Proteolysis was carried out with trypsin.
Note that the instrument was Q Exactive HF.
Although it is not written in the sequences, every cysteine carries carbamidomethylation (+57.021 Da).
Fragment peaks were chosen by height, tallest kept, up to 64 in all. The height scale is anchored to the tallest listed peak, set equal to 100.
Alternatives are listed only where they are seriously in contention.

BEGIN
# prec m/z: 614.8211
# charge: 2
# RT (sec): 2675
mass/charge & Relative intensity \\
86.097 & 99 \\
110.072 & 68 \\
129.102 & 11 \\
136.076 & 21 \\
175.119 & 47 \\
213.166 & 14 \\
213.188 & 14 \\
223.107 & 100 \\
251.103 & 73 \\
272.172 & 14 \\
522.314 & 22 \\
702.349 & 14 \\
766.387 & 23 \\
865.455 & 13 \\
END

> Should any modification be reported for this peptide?
No reportable modification.

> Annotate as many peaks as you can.
y1: 175.119
y2: 272.172
y4: 522.314
y6: 766.387
y7: 865.455
b2: 251.103
a2: 223.107
immonium L/I: 86.097
immonium H: 110.072
immonium Y: 136.076

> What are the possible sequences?
SYLVEDIHPR - 99%

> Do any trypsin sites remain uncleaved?
It has none.

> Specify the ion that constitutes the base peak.
m/z 223.107 represents a2, namely the first 2 residues (SY), charge 1+, minus CO.

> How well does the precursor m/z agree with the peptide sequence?
Calc. m/z 614.8197, error +2.3 ppm.